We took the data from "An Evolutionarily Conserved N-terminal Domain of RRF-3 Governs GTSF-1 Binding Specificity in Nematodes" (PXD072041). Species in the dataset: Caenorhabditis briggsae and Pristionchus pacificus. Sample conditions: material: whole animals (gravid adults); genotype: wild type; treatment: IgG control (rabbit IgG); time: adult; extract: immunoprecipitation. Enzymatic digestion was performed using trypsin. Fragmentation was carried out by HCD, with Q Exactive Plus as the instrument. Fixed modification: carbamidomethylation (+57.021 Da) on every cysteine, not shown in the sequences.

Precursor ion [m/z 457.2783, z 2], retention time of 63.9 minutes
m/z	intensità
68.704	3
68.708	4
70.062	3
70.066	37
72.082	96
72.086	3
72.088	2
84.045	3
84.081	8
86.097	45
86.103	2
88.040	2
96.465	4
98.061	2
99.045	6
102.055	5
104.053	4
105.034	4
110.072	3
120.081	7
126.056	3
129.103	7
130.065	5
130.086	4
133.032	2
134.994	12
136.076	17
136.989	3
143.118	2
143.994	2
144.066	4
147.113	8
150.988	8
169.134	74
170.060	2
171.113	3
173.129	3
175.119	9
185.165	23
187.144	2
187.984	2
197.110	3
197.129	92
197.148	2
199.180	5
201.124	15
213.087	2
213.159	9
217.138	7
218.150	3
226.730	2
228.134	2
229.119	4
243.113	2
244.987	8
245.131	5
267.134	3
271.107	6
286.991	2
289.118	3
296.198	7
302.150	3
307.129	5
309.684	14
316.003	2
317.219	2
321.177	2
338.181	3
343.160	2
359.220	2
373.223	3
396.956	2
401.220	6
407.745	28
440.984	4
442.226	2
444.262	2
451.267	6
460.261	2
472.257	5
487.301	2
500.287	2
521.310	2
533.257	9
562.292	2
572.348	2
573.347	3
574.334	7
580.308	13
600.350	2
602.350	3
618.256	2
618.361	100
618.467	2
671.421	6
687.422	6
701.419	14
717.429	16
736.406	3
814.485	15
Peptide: VPVPGFVAK, 99%
Precursor error: -1.4 ppm
Share of listed intensity explained: 60%
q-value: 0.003
From protein: Elongation of very long chain fatty acids protein (WBGene00274899, A0A2A6CW81)
Location: 214-222
Precursor neutral mass: 912.542 Da
Annotation:
- 70.07: imm(P)
- 72.08: imm(V)
- 84.08: imm(K-NH3)
- 120.08: imm(F)
- 129.10: y1-H2O
- 130.09: y1-NH3
- 143.12: int. VA-CO
- 147.11: y1
- 169.13: a2
- 171.11: int. VA
- 197.13: b2
- 201.12: y2-NH3
- 218.15: y2
- 296.20: b3
- 302.15: int. PGF
- 309.68: y6 2+
- 317.22: y3
- 359.22: y7 2+
- 401.22: int. VPGF
- 407.75: y8 2+
- 472.26: int. PGFVA
- 521.31: y5
- 618.36: y6
- 717.43: y7
- 814.49: y8